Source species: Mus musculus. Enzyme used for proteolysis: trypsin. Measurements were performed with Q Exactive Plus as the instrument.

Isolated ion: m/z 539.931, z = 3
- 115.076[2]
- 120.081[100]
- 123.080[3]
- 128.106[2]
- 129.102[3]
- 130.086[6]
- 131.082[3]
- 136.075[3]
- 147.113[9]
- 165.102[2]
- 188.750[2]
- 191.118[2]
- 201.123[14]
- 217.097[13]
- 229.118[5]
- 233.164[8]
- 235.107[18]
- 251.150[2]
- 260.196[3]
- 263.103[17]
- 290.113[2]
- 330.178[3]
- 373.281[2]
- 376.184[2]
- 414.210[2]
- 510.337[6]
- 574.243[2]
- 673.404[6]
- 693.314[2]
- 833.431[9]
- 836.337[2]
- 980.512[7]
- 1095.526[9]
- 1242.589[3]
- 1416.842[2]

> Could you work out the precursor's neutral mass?
From (m/z − 1.00728) × 3 we get 1616.771 Da.

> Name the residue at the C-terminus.
K (lysine).

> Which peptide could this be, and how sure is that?
FDLFDFC[Carbamidomethyl]YHLLK - 0.99

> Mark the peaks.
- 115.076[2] none
- 120.081[100] Imm-F
- 123.080[3] none
- 128.106[2] none
- 129.102[3] y1-H2O
- 130.086[6] y1-NH3
- 131.082[3] none
- 136.075[3] Imm-Y
- 147.113[9] y1
- 165.102[2] none
- 188.750[2] none
- 191.118[2] none
- 201.123[14] int DL-CO
- 217.097[13] none
- 229.118[5] int DL
- 233.164[8] none
- 235.107[18] a2
- 251.150[2] int HL
- 260.196[3] y2
- 263.103[17] b2
- 290.113[2] none
- 330.178[3] none
- 373.281[2] y3
- 376.184[2] b3
- 414.210[2] int YHL
- 510.337[6] y4
- 574.243[2] int C[Carbamidomethyl]YHL
- 673.404[6] y5
- 693.314[2] none
- 833.431[9] y6
- 836.337[2] none
- 980.512[7] y7
- 1095.526[9] y8
- 1242.589[3] y9
- 1416.842[2] none

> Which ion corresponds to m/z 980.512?
m/z: 980.512 | Ion: y7 | Description: the last 7 residues (FCYHLLK), charge 1+

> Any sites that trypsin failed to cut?
Zero missed sites.

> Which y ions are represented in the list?
y1, y2, y3, y4, y5, y6, y7, y8 and y9.